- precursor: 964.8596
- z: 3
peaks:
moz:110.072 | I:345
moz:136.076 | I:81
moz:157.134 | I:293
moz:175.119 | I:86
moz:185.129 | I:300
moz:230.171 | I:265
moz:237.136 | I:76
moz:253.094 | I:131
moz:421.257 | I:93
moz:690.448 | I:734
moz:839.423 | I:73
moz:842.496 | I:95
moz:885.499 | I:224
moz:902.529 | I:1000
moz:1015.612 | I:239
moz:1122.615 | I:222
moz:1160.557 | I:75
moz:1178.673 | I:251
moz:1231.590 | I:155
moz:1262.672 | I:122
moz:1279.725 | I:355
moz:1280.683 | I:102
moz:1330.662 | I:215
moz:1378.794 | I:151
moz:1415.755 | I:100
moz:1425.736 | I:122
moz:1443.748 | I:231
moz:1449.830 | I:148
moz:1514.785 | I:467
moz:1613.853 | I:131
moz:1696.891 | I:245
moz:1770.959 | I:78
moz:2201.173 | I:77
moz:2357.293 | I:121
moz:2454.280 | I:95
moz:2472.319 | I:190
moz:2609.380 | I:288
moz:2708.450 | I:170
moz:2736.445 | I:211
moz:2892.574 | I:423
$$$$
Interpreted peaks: 902.53 -> y6, 690.45 -> y4, 1514.79 -> b12, 2892.57 -> parent, 1279.73 -> y9, 110.07 -> immonium H, 185.13 -> b2, 157.13 -> a2, 2609.38 -> y19, 230.17 -> whole tag, 1178.67 -> y8, 1696.89 -> b14-H2O, 1015.61 -> y7, 1443.75 -> b11, 885.50 -> y6-NH3, 1122.62 -> b8, 2472.32 -> y18, 2708.45 -> y20, 1378.79 -> y10, 1449.83 -> y11, 253.09 -> internal-HD, 1613.85 -> b13, 1425.74 -> b11-H2O, 1262.67 -> b10-H2O, 2357.29 -> y17, 1280.68 -> b10, 1415.76 -> a11, 421.26 -> b4, 175.12 -> y1, 136.08 -> immonium Y, 1770.96 -> y14, 237.14 -> internal-VH
Matches: {"AIVHDNK[+229.1629]DGTYAVTYIPDK[+229.1629]TGR": "99%"}
Elemental formula: C123[13C]8H208N32[15N]2O39
Theoretical neutral mass: 2891.5547 Da
Share of listed intensity explained: 89%
Species: Homo sapiens
Observed mass: 2891.557 Da
Residues whose order the peaks leave open: A1-I2, N6-D8, G9-T10, P17-D18, K19-G21

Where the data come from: Organism of origin: Homo sapiens. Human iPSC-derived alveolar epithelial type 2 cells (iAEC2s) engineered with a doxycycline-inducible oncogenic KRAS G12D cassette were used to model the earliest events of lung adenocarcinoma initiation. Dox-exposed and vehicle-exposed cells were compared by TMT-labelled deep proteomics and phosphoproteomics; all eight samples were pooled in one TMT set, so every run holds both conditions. Recorded for this sample: strain: iPSC line with NKX2-1 GFP and SFTPC tdTomato reporters; material: iPSC-derived alveolar epithelial type 2 cells; genotype: doxycycline-inducible KRAS G12D in AAVS1; extract: whole proteome; tmt mix: doxycycline vs vehicle. Enzymatic digestion was performed using trypsin. For these measurements the instrument was Q Exactive HF-X. Processing: isotope clusters collapsed and converted to charge 1; other peaks left as measured.